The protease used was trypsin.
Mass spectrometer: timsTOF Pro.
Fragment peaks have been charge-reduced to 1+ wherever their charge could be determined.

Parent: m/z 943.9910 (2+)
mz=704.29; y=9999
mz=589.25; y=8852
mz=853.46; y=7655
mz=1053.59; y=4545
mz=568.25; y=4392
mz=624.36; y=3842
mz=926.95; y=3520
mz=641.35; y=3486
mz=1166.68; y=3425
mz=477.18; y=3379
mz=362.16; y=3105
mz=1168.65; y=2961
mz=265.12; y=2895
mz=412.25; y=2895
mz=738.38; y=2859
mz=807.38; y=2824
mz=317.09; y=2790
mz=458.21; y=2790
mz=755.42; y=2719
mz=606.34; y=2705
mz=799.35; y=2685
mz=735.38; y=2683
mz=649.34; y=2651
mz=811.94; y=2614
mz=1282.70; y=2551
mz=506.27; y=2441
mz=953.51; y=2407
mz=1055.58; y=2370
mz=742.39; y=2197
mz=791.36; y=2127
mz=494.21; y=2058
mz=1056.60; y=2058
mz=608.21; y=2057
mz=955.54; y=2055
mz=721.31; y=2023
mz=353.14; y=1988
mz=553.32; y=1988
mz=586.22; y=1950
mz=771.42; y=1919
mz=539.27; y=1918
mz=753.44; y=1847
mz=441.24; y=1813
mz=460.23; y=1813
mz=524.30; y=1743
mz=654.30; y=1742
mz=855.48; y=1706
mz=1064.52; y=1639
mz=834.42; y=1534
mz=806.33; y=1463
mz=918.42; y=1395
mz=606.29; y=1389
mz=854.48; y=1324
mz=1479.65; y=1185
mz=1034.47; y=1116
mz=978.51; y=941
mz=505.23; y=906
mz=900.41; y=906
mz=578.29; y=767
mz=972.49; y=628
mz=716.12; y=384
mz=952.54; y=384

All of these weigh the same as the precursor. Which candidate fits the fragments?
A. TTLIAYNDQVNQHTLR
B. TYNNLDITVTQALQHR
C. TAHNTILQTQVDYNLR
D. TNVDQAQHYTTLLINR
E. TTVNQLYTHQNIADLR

Final answer: B, TYNNLDITVTQALQHR. Ion types: b and y; matched: 0 for A, 11 for B, 0 for C, 0 for D and 0 for E.

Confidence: very strong, 99%
Peak annotations: 265.12 -> b2, 553.32 -> y4, 589.25 -> b5-NH3, 606.29 -> b5, 624.36 -> y5, 641.35 -> y11 2+, 704.29 -> b6-NH3, 721.31 -> b6, 735.38 -> y6-NH3, 811.94 -> y14 2+, 853.46 -> y7, 918.42 -> b8-NH3, 952.54 -> y8, 1053.59 -> y9, 1166.68 -> y10